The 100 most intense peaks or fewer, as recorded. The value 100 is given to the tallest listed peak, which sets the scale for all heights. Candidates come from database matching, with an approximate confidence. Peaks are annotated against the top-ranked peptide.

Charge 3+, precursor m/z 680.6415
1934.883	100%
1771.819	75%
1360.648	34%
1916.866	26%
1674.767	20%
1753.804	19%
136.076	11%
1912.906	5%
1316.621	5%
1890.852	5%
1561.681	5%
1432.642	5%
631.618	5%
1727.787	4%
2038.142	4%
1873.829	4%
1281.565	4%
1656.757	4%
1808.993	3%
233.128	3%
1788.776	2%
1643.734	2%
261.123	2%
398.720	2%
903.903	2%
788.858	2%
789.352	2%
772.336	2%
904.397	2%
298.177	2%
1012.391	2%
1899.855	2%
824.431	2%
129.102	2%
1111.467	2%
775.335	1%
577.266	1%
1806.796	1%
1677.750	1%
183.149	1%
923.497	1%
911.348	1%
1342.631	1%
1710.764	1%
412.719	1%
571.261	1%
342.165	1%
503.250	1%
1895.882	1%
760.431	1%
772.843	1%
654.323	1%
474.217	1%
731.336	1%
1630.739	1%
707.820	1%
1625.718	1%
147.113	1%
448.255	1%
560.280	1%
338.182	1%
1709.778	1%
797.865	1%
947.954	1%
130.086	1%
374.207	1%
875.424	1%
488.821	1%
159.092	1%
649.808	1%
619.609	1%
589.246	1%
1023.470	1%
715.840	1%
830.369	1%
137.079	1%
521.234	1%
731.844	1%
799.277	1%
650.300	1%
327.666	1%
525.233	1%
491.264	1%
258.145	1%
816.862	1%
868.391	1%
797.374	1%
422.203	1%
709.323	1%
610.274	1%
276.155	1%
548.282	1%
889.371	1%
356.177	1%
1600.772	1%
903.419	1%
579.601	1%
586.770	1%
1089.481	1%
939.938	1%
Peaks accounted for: [(577.266, "y10^2+"), (1281.565, "y12"), (1710.764, "y17"), (830.369, "b9"), (649.808, "b14^2+"), (731.336, "b15^2+"), (788.858, "b16^2+"), (1934.883, "y19-H2O"), (889.371, "b18-NH3^2+"), (136.076, "Y immonium"), (137.079, "Y immonium isotope"), (731.844, "b15^2+ isotope")]
Call: SNKGEEGGAGEPGKYDSMAR, probability 0.60

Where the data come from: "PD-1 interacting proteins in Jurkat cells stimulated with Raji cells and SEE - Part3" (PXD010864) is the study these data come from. The origin of the sample is Homo sapiens. Conditions of this sample: strain: Jurkat T cells with Raji B cells; material: cell lysate; extract: Strep-Tactin affinity purification of PD-1 complexes. The peptides result from digestion with trypsin. The mass spectrometer was Orbitrap Fusion Lumos. Where isotope peaks gave a fragment's charge, it was converted to its singly charged m/z.